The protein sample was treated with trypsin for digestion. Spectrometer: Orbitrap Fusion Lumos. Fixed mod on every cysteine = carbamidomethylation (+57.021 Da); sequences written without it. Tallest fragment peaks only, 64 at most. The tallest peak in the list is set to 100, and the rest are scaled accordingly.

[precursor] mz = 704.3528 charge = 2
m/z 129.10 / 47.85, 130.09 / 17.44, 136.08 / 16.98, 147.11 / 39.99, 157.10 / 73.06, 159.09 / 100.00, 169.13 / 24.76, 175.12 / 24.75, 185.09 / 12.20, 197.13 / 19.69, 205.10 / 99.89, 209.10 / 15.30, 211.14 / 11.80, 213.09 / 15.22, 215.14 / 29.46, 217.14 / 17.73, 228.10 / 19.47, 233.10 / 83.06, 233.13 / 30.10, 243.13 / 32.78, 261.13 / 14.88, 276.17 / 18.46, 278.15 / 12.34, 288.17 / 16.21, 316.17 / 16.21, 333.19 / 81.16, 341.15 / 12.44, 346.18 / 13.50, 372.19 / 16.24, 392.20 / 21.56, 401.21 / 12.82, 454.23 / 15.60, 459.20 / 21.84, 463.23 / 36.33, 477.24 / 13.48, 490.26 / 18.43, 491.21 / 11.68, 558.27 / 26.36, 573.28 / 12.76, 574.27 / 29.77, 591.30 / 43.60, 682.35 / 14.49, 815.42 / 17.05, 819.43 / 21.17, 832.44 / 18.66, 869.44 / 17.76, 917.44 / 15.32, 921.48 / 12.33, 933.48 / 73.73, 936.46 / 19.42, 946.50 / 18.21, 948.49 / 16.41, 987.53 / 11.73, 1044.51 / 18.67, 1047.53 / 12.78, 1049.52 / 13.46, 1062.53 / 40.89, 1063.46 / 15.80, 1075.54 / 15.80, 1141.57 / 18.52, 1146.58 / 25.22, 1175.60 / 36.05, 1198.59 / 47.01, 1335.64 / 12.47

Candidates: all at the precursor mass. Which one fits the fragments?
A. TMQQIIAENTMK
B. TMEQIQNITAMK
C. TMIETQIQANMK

Pick C, TMIETQIQANMK. Looking at matched b and y ions, we get 4 for A, 4 for B and 11 for C.

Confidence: near certain
Fragment assignments:
205.10 → a2
233.10 → b2
933.48 → y8
129.10 → y1-H2O
591.30 → y5
1062.53 → y9
147.11 → y1
463.23 → y4
1175.60 → y10
574.27 → y5-NH3
392.20 → y3
1044.51 → y9-H2O
832.44 → y7
130.09 → y1-NH3
815.42 → y7-NH3
261.13 → y2-NH3
346.18 → b3
278.15 → y2